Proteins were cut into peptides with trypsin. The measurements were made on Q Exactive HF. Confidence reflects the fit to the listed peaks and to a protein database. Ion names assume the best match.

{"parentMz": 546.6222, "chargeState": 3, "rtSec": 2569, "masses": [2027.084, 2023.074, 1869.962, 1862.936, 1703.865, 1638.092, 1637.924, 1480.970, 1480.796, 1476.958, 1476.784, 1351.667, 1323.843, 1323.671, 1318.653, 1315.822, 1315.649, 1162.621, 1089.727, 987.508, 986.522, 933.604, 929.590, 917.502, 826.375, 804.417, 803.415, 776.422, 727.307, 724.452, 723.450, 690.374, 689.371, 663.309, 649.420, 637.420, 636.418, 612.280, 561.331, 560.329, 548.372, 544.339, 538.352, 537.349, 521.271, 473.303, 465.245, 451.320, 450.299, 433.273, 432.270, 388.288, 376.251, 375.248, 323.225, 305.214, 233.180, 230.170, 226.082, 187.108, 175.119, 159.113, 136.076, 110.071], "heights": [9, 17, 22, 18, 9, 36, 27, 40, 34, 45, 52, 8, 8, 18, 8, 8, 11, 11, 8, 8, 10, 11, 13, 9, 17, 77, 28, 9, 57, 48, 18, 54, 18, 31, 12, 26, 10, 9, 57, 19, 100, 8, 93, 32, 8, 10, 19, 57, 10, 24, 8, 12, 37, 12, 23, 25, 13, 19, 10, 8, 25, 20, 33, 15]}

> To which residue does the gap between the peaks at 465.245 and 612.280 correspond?
Observed 147.035, residue mass 147.035, matched to methionine (M) with oxidation.

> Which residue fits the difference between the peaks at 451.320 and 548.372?
Gap: 97.052 | Match: proline (P) | Residue mass: 97.053

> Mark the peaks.
451.320 y1 +K(tmtpro); 548.372 y2 +P; 649.420 y3 +T; 465.245 b1 +(tmtpro)-C(cam); 612.280 b2 +M(ox); 727.307 b3 +D; 826.375 b4 +V; 663.309 b3-CH4SO; 136.076 imm(Y); 305.214 tag ion

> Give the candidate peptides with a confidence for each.
(tmtpro)-C(cam)M(ox)DVYTPK(tmtpro) [0.99]

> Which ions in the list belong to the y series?
y1, y2 and y3.

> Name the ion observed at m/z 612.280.
The annotation at m/z 612.280 is b2, which stands for the first 2 residues (CM), charge 1+.

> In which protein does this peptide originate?
Casein kinase II subunit beta (Csnk2b, P67874), residues 140 to 147; number of other genes with the same peptide: 1.